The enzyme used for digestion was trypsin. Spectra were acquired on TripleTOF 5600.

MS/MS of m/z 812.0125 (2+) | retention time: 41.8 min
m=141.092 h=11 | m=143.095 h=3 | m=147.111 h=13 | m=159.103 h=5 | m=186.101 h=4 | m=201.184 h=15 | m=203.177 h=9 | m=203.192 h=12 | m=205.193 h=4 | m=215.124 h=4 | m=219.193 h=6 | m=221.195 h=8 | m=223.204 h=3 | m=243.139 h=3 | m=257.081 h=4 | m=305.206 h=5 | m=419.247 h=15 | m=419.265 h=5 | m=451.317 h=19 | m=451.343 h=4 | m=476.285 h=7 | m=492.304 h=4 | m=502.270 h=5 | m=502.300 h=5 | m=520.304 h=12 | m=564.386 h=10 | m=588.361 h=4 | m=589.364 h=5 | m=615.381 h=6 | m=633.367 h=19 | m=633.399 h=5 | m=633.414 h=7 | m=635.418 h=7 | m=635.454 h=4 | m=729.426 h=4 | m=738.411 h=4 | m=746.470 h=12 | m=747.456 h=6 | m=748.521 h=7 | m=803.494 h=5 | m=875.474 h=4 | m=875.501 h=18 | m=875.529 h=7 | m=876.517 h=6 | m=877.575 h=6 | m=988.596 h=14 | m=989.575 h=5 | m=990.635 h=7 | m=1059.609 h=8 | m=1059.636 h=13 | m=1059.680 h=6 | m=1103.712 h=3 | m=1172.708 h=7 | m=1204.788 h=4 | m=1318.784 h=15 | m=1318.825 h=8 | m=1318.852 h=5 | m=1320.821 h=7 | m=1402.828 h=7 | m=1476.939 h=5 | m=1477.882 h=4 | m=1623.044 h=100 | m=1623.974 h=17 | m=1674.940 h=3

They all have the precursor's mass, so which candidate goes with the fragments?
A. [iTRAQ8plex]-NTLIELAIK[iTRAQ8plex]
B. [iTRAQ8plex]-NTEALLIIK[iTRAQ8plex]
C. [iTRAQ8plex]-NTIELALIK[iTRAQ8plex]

Answer: A
A count of matched b and y ions gives 16 for A, 8 for B and 12 for C.

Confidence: secure, 99%
Peak labels: y(1) (451.317); y(2) (564.386); y(3) (635.454); y(4) (748.521); y(5) (877.575); y(6) (990.635); y(7) (1103.712); y(8) (1204.788); b(1) (419.247); b(2) (520.304); b(3) (633.399); b(4) (746.470); b(5) (875.501); b(6) (988.596); b(7) (1059.636); b(8) (1172.708); b(2)-H2O (502.300); b(3)-H2O (615.381); b(4)-NH3 (729.426); a(2) (492.304); precursor-NH3^2 (803.494); precursor (1623.044); b(5)+i (876.517)